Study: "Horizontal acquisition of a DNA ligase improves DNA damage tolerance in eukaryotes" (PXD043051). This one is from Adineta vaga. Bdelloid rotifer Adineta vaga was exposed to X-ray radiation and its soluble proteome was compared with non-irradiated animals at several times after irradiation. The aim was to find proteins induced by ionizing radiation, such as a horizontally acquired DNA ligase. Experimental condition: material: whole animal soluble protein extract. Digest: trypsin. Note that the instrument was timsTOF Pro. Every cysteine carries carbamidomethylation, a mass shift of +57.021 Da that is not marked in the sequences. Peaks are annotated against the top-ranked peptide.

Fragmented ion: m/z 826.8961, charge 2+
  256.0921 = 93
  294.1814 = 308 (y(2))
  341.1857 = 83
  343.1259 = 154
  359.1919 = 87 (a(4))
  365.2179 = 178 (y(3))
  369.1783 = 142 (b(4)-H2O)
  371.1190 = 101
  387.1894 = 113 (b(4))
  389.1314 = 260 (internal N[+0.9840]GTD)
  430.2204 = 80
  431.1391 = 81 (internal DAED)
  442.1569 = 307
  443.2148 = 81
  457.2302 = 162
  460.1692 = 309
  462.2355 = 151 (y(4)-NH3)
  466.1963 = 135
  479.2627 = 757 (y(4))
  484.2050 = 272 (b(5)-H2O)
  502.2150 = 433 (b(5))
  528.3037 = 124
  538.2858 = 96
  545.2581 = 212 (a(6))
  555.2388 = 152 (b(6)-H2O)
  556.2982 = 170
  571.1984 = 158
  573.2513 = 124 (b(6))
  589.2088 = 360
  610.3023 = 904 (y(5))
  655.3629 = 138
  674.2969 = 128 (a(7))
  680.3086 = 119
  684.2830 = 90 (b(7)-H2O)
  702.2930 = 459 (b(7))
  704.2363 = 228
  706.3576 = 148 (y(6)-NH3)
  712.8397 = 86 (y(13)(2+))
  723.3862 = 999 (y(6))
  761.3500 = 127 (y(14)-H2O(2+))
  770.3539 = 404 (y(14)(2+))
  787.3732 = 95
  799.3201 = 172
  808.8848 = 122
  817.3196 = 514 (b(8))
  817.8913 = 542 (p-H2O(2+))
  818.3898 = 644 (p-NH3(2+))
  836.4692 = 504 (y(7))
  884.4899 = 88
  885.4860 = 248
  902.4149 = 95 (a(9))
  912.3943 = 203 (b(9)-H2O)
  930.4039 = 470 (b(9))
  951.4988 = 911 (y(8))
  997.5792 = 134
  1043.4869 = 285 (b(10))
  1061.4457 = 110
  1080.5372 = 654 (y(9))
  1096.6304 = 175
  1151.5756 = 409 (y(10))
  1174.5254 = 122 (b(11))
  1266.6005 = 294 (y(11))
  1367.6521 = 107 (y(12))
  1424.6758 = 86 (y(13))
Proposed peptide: LN[+0.9840]GTDAEDILMNAFK (prob. 0.99)
Molecular formula: C71H113N17O26S
Theoretical neutral mass: 1651.7763 Da
Bond coverage: 13 of 14
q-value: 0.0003
Order taken from the database: F14-K15